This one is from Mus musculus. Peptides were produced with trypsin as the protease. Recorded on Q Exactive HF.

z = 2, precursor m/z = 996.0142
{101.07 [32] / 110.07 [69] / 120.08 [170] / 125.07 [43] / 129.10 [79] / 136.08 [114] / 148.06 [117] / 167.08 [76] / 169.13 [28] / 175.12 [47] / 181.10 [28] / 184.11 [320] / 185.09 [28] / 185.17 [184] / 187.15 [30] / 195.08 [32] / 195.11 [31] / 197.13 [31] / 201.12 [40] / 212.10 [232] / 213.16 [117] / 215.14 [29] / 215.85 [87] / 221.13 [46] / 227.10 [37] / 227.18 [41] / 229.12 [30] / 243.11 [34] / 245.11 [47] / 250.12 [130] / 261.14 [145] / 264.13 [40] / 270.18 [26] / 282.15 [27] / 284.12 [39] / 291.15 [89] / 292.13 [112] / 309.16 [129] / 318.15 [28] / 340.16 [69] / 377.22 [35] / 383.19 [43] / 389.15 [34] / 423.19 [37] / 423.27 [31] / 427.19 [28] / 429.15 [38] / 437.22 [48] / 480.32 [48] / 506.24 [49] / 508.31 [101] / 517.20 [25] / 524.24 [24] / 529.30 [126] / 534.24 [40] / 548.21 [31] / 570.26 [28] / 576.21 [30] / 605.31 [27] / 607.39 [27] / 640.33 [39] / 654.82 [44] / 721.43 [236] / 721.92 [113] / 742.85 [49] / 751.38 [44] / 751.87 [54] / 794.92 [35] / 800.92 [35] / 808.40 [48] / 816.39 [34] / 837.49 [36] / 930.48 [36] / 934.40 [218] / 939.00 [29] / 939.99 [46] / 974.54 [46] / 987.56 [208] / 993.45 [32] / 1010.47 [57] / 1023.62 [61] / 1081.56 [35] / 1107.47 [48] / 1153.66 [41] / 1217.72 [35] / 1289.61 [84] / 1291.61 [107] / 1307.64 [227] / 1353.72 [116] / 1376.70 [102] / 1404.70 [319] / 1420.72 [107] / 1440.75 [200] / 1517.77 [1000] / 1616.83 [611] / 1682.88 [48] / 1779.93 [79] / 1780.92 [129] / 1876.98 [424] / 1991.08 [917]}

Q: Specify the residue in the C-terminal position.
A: Glutamate (E)

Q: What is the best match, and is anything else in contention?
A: NPPNQSSNERPPSLLVIE (0.99)

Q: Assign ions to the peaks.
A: 148.06: y1; 261.14: y2; 1023.62: y9; 1353.72: y12; 1682.88: y15; 1779.93: y16; 1876.98: y17; 939.00: y17^2; 212.10: b2; 309.16: b3; 423.19: b4; 930.48: y17-NH3^2; 195.08: b2-NH3; 291.15: b3-H2O; 292.13: b3-NH3; 534.24: b5-NH3; 1107.47: b10-NH3; 184.11: a2; 264.13: int PPS-H2O; 282.15: int PPS; 437.22: int PPNQ; 508.31: int PPSLL; 607.39: int PPSLLV; 101.07: Imm-Q

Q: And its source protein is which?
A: U2 snRNP-associated SURP motif-containing protein (U2surp, Q6NV83), residues 169 to 186.

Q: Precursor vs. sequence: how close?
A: The error is +0.9 ppm relative to the theoretical m/z of 996.0133.

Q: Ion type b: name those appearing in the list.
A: b2, b3 and b4.

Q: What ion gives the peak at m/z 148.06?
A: The peak at m/z 148.06 comes from y1, that is, the last residue (E), charge 1+.